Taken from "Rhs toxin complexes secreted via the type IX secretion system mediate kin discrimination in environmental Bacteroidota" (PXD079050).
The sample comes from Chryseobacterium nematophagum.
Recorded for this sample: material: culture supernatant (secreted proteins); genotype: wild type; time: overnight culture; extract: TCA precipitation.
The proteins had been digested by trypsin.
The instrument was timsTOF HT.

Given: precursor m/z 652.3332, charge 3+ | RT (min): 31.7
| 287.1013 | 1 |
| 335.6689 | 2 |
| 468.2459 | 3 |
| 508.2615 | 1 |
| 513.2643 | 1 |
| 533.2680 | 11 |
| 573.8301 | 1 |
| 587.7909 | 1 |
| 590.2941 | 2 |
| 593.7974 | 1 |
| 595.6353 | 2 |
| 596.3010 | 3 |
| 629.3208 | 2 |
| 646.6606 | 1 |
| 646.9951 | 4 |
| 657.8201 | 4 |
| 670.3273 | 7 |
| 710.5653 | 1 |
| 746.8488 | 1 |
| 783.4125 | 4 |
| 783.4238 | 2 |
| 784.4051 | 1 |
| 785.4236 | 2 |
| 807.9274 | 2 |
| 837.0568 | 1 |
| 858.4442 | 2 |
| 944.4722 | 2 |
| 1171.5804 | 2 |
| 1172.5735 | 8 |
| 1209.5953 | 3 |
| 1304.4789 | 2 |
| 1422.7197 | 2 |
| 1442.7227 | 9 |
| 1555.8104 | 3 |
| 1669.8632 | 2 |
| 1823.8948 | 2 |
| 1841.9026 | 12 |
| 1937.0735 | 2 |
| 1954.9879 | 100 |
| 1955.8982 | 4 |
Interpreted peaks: y(5) = 533.2680 | y(6) = 670.3273 | y(6)^2+ = 335.6689 | y(7) = 783.4125 | y(12)^2+ = 657.8201 | y(13) = 1442.7227 | y(14) = 1555.8104 | y(15) = 1669.8632 | y(16)^3+ = 595.6353 | y(17) = 1841.9026 | b(5) = 513.2643 | b(9) = 944.4722 | b(11) = 1172.5735 | b(13) = 1422.7197 | y(11)-H2O = 1209.5953 | y(17)-H2O = 1823.8948 | precursor-NH3^3+ = 646.6606 | precursor = 1954.9879 | int(GN(+0.98)N) = 287.1013
Possible sequences:
1. LGN(+0.98)NLKSESIDIHDVSGR (moderate)
2. LGNN(+0.98)LKSESIDIHDVSGR (very weak)
These differ only in where the modification sits.
Neutral mass: 1953.978 Da